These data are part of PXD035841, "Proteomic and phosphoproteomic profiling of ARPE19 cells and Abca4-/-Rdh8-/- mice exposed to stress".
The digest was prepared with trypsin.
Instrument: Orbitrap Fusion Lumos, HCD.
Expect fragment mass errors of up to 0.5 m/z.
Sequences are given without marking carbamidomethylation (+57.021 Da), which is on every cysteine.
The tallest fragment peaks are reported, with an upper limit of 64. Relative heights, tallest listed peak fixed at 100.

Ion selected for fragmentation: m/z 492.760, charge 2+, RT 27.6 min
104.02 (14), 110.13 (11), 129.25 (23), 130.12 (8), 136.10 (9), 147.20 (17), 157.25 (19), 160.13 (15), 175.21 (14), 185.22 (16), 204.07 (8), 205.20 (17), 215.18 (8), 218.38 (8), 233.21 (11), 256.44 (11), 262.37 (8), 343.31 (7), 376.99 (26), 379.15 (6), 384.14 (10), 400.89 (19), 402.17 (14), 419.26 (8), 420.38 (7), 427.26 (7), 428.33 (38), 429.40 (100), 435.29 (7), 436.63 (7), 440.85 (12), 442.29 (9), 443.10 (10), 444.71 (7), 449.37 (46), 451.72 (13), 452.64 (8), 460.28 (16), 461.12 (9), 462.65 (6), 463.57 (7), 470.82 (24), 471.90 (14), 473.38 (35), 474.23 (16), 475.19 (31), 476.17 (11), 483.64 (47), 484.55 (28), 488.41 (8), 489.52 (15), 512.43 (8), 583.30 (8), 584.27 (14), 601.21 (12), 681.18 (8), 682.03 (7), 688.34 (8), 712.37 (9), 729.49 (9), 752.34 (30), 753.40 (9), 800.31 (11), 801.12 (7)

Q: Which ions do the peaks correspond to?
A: y1-H2O (129.25), y1 (147.20), a2 (157.25), b2 (185.22), y2 (218.38), b3 (256.44), b4 (384.14), y8 2+ (400.89), y9 2+ (449.37), y5 (473.38), p-H2O 2+ (483.64), b5 (512.43), y6-H2O (583.30), y6 (601.21), y7 (729.49), y8 (800.31), y8 iso1 (801.12)

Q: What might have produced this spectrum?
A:
1) SPAQQPGTAK, probability 99%